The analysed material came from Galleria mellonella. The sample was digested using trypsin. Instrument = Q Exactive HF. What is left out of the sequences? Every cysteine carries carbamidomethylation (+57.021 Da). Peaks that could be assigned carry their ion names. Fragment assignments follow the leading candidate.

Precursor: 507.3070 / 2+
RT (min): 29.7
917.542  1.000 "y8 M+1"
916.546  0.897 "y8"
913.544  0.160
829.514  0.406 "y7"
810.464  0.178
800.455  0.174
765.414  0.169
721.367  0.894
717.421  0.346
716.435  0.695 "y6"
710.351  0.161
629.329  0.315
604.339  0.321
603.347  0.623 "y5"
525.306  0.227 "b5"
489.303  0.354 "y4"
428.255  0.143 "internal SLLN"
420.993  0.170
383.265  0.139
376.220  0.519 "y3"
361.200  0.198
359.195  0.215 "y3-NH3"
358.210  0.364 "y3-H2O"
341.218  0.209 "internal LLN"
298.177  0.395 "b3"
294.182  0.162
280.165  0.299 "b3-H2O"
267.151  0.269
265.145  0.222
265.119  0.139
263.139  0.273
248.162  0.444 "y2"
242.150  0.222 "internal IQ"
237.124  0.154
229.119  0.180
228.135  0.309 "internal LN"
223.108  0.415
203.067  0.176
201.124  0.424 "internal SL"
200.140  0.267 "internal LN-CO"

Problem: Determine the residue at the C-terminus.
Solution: It is lysine (K).

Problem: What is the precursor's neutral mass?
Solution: The m/z less the proton mass (1.00728), all multiplied by 2, is 1012.599 Da.

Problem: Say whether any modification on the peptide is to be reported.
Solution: Negative.

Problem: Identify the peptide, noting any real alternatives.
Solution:
1. PSLLNIQTK [very high, 99%]